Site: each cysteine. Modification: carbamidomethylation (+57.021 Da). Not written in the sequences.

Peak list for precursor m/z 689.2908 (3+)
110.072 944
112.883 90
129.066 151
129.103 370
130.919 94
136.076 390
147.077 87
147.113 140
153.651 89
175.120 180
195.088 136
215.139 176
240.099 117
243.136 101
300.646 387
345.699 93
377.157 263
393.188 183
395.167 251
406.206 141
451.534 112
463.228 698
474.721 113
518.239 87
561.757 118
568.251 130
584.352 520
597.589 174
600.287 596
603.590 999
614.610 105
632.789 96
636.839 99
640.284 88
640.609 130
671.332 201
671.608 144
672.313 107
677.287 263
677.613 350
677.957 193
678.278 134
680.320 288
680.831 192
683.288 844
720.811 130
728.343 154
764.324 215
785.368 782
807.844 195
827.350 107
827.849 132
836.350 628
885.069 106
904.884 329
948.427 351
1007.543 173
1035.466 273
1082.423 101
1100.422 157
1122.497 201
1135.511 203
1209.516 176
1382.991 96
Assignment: EQHGSSSGSSSSYGQHGSGSR
Estimated probability: 99%
Other candidates: none close
Molecular formula: C79H120N30O36; Share of listed intensity explained: 67%; Backbone bonds with an ion: 16 of 20; Source protein: Hornerin (HRNR, Q86YZ3); Species: Homo sapiens; Specificity: one end was not made by the enzyme; Order not fixed by the main ion series: E1-Q2, G8-S9, S18-S20
Annotated peaks:
110.072 944 immonium H
112.883 90 n/a
129.066 151 n/a
129.103 370 n/a
130.919 94 n/a
136.076 390 immonium Y
147.077 87 n/a
147.113 140 n/a
153.651 89 n/a
175.120 180 y_1
195.088 136 internal HG
215.139 176 n/a
240.099 117 b_2-18
243.136 101 n/a
300.646 387 y_6(2+)
345.699 93 n/a
377.157 263 b_3-18
393.188 183 y_8(2+)
395.167 251 b_3
406.206 141 y_4
451.534 112 n/a
463.228 698 y_5
474.721 113 y_9(2+)
518.239 87 y_10(2+)
561.757 118 y_11(2+)
568.251 130 n/a
584.352 520 n/a
597.589 174 n/a
600.287 596 y_6
603.590 999 y_19(3+)
614.610 105 n/a
632.789 96 n/a
636.839 99 n/a
640.284 88 n/a
640.609 130 n/a
671.332 201 n/a
671.608 144 n/a
672.313 107 n/a
677.287 263 y_14(2+)
677.613 350 n/a
677.957 193 n/a
678.278 134 n/a
680.320 288 n/a
680.831 192 n/a
683.288 844 p-18(3+)
720.811 130 y_15(2+)
728.343 154 y_7
764.324 215 y_16(2+)
785.368 782 y_8
807.844 195 y_17(2+)
827.350 107 y_18-18(2+)
827.849 132 y_18-17(2+)
836.350 628 y_18(2+)
885.069 106 n/a
904.884 329 y_19(2+)
948.427 351 y_9
1007.543 173 n/a
1035.466 273 y_10
1082.423 101 n/a
1100.422 157 b_12-18
1122.497 201 y_11
1135.511 203 n/a
1209.516 176 y_12
1382.991 96 n/a

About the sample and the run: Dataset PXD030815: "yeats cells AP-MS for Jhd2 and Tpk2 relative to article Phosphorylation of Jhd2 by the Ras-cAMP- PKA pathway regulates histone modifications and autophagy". organism=Saccharomyces cerevisiae. Digestion protease: trypsin. MS instrument: Q Exactive HF | fragmentation: HCD.